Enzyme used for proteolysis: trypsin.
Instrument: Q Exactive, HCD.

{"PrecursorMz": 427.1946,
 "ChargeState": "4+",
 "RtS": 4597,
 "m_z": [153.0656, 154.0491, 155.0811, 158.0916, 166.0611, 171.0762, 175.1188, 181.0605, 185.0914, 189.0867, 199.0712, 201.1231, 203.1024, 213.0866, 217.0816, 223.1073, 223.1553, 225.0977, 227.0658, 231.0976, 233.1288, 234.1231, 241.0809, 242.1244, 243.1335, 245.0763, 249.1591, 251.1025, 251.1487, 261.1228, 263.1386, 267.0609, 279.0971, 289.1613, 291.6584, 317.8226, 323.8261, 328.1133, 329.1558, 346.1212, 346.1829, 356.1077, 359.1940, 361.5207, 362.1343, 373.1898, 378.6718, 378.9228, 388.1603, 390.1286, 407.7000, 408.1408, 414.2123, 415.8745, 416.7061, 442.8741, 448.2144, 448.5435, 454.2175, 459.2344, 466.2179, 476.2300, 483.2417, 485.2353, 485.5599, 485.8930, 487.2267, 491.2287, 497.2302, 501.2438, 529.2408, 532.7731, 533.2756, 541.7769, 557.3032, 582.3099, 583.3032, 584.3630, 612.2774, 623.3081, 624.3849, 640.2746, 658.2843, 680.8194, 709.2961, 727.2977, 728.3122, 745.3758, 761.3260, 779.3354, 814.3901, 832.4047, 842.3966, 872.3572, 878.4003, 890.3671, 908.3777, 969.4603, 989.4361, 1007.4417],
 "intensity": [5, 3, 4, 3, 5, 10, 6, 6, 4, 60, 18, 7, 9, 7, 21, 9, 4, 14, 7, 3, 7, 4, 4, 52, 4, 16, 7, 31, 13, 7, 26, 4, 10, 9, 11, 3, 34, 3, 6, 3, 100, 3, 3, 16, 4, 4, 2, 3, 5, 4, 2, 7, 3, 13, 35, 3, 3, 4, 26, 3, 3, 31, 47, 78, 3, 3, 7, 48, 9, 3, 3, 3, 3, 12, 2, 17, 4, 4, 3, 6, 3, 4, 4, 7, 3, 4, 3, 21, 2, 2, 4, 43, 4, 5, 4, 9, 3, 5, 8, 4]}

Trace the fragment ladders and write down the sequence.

Precursor neutral mass is 1704.749 Da (m/z 427.1946, charge state 4+).

y ladder (C-terminus first), start = water + proton (19.018):
y1 175.1188: +156.1010 = R
y ion 289.1613: +114.0425 = possibly N, or G + G
y ion 346.1829: +57.0216 = G
y ion 483.2417: +137.0588 = H
y ion 582.3099: +99.0682 = V
y ion 745.3758: +163.0659 = Y
y ion 832.4047: +87.0289 = S
y ion 969.4603: +137.0556 = H
From the last y ion to the intact peptide (MH+): 736.30 = a stretch that the mass alone does not identify

The b ions, taken from the N-terminus, build up from a proton (1.007):
b2 217.0816: +216.0743 = maybe D + T, or E + S; order not shown
b3 346.1212: +129.0396 = E

Given the precursor mass, the b ion at 346.1212 and the y ion at 969.4603 break bonds that are 391.18 apart: a stretch that the mass alone does not identify

From these steps alone: {216.0743}E{391.18}HSYVHG{114.0425}R.

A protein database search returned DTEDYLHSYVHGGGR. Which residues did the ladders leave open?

The gap of 216.0743 is DT, calculated 216.075.
The gap of 391.18 is DYL, calculated 391.174.
The gap of 114.0425 is GG, calculated 114.043.
The peptide's calculated mass is 1704.749 Da.

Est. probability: 99%
Identified fragments: 175.12 [y1]; 289.16 [y3]; 346.18 [y4]; 483.24 [y5]; 242.12 [y5++]; 582.31 [y6]; 291.66 [y6++]; 745.38 [y7]; 373.19 [y7++]; 832.40 [y8]; 416.71 [y8++]; 969.46 [y9]; 485.24 [y9++]; 323.83 [y9+++]; 541.78 [y10++]; 361.52 [y10+++]; 623.31 [y11++]; 415.87 [y11+++]; 680.82 [y12++]; 454.22 [y12+++]; 497.23 [y13+++]; 217.08 [b2]; 346.12 [b3]; 158.09 [y1-NH3]; 329.16 [y4-NH3]; 466.22 [y5-NH3]; 814.39 [y8-H2O]; 407.70 [y8-H2O++]; 476.23 [y9-H2O++]; 532.77 [y10-H2O++]; 199.07 [b2-H2O]; 328.11 [b3-H2O]; 189.09 [a2]; 203.10 [int. TE-CO]; 213.09 [int. TE-H2O]; 223.11 [int. SY-CO]; 223.16 [int. LH-CO]; 225.10 [int. HS]; 227.07 [int. ED-H2O]; 231.10 [int. TE]; 245.08 [int. ED]; 251.10 [int. SY]; 251.15 [int. LH]; 263.14 [int. YV]; 279.10 [int. DY]; 388.16 [int. HSY]; 390.13 [int. EDY-H2O]; 408.14 [int. EDY]; 414.21 [int. YLH]; 487.23 [int. HSYV]; 501.24 [int. YLHS]; 529.24 [int. DYLH]; 533.28 [y10-H2O++ M+1]